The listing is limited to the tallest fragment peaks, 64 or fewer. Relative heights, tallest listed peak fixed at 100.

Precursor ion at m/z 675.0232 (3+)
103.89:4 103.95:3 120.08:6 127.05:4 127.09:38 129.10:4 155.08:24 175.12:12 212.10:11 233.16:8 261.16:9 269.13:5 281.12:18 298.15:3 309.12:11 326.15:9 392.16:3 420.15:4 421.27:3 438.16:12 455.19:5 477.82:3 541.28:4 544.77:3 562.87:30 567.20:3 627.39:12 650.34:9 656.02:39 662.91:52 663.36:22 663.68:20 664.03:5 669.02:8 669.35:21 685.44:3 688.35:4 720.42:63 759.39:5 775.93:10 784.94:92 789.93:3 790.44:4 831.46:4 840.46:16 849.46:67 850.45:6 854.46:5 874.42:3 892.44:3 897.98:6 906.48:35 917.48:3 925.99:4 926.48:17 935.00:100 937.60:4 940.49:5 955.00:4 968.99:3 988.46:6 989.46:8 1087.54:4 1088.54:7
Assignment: GPGNEEDAEGIIRVLNALR
Estimated confidence: 99%
Modifications: none
Elemental formula: C85H143N27O30
Calculated monoisotopic mass: 2022.0494 Da
Precursor mass error: -0.8 ppm
Intensity explained: 78%
Cleavages seen: 13 of 18
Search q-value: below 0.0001
Protein: Enterotoxin (Amuc_0216, B2UMB0)
Protein positions: 578-596
Organism: Akkermansia muciniphila
Annotated peaks: a2 (127.09), b2 (155.08), y1 (175.12), b3 (212.10), internal-PGN (269.13), a4 (298.15), b4-NH3 (309.12), b4 (326.15), y7++ (421.27), b5-NH3 (438.16), b5 (455.19), y8++ (477.82), y10++ (562.87), b6-NH3 (567.20), y11++ (627.39), y18+++ (656.02), y12++ (662.91), precursor-H2O+++ (669.02), precursor-NH3+++ (669.35), y6 (685.44), y13++ (720.42), y14-H2O++ (775.93), y14++ (784.94), y15-H2O++ (840.46), y15++ (849.46), y16-NH3++ (897.98), y16++ (906.48), y17-H2O++ (925.99), y17-NH3++ (926.48), y17++ (935.00), y8-NH3 (937.60)

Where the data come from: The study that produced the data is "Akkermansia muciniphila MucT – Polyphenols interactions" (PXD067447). The analysed material came from Akkermansia muciniphila ATCC BAA-835. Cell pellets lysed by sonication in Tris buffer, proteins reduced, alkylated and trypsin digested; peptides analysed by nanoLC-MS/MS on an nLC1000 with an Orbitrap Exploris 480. Sample details: strain: MucT (ATCC BAA-835); material: cells; medium: basal medium; treatment: vehicle control; time: 21 h. Protein cleavage by trypsin. MS/MS on Orbitrap Exploris 480, fragmentation by HCD.